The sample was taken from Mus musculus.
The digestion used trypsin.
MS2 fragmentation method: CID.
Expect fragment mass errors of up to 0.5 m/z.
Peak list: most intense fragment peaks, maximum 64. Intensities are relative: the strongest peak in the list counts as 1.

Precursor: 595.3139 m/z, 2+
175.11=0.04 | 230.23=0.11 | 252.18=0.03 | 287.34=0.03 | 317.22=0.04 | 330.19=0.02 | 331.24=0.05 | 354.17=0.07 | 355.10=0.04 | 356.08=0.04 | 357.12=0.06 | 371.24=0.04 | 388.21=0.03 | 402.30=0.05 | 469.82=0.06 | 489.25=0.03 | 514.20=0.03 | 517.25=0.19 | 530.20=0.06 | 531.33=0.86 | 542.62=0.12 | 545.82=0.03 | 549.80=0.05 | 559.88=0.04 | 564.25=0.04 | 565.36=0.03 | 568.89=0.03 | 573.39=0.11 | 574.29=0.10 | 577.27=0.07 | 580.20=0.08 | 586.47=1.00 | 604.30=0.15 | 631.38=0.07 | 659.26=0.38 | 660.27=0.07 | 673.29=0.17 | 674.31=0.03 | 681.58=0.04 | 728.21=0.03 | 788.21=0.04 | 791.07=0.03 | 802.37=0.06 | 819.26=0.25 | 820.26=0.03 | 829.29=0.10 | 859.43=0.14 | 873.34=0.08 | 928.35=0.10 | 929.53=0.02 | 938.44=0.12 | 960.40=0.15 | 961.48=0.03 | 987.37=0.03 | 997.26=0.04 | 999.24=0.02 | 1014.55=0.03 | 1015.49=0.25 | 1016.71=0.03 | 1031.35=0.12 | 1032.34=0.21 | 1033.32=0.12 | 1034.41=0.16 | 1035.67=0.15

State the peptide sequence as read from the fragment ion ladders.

The neutral mass of the precursor (m/z 595.3139, 2+) is 1188.613 Da.

Here is the y series, read from the C-terminus and starting from water plus a proton (19.018):
y1 175.11: +156.09 = R
y3 371.24: +196.13 = tentatively P + V, order unknown
y4 531.33: +160.09 = C(+57.02)
y6 788.21: +256.88 = tentatively A + W, or C(+57.02) + P, or E + Q, or R + T, order unknown
y7 859.43: +71.22 = A
Delta (MH+ - last y): 330.19 = T with the terminal +229.16

Beginning at a proton (1.007), read the b ions from the N-terminus:
b1 331.24: +330.23 = T with the terminal +229.16
b2 402.30: +71.06 = A
b3 530.20: +127.90 = Q
b4 659.26: +129.06 = E
b5 819.26: +160.00 = C(+57.02)
b7 1015.49: +196.23 = tentatively P + V, order unknown
From the end of the b ladder to the whole peptide (MH+, less water): 156.12 = R

Result: [TMT6plex]-TAQEC[Carbamidomethyl][196.23]R, incomplete where a mass is shown.

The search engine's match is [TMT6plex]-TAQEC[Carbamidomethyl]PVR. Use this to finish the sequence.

196.23 = PV (calculated 196.121)
Peptide mass: 1188.612 Da (calculated).

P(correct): 99%
Peaks accounted for: {"175.11": "y(1)", "331.24": "b(1)", "354.17": "y(3)-NH3", "371.24": "y(3)", "402.30": "b(2)", "514.20": "y(4)-NH3", "530.20": "b(3)", "531.33": "y(4)", "586.47": "prec-H2O^2", "631.38": "a(4)", "659.26": "b(4)", "788.21": "y(6)", "802.37": "b(5)-NH3", "819.26": "b(5)", "820.26": "b(5) 13C", "859.43": "y(7)", "1015.49": "b(7)"}